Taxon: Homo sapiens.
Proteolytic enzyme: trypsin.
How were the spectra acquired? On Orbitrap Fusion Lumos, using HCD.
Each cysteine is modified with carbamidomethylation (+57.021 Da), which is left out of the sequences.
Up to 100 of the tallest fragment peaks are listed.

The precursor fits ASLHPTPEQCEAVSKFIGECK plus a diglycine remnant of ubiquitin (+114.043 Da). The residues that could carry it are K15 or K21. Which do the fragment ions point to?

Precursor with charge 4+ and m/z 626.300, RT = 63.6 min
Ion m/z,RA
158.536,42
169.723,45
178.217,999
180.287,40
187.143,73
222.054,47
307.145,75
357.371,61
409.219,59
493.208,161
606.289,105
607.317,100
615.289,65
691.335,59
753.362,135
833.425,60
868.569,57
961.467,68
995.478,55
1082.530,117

y4 at 493.208, y5 at 606.289 and y6 at 753.362 will fit K15 but will not fit K21. K15 carries the modification: ASLHPTPEQCEAVSK(+114.04)FIGECK.

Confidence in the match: 99%
Matched peaks: y2 (307.145), b4 (409.219), y4 (493.208), y5 (606.289), b6 (607.317), y11 2+ (691.335), y6 (753.362), b8 (833.425), b9 (961.467), y8 (1082.530)